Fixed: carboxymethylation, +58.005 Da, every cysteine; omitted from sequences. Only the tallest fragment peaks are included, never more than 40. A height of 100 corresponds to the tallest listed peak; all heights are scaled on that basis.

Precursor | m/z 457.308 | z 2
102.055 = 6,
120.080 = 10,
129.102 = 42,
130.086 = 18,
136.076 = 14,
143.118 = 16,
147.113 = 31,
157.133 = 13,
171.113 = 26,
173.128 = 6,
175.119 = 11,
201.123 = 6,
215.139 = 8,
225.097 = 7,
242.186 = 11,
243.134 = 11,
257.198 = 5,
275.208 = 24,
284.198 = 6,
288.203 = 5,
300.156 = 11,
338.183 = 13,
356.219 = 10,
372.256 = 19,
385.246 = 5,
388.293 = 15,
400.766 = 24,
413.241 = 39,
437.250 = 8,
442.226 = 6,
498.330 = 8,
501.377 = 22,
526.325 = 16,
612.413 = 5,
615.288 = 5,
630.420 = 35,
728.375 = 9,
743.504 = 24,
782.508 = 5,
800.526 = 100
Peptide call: IGLEIIKK
Assignment confidence: secure
Elemental formula: C43H80N10O11 | Cleavages seen: 7 of 7 | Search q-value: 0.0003 | Neutral mass: 912.601 Da | Order not shown by the fragments: none
Ions assigned: 102.055 E immonium; 129.102 y(1)-H2O; 130.086 y(1)-NH3; 143.118 a(2); 147.113 y(1); 171.113 b(2); 215.139 LE-CO internal; 242.186 IK internal; 243.134 LE internal; 257.198 y(2)-H2O; 275.208 y(2); 284.198 b(3); 300.156 GLE internal; 356.219 LEI internal; 372.256 y(6)^2+; 385.246 a(4); 388.293 y(3); 400.766 y(7)^2+; 413.241 b(4); 498.330 a(5); 501.377 y(4); 526.325 b(5); 612.413 y(5)-H2O; 630.420 y(5); 743.504 y(6); 782.508 y(7)-H2O; 800.526 y(7)

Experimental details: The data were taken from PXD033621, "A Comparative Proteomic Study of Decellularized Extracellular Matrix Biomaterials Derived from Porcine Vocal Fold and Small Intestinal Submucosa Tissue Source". Material from Sus scrofa was analysed. Recorded for this sample: material: vocal fold; treatment: native (not decellularized). Digestion: trypsin. The mass spectrometer was Orbitrap Fusion.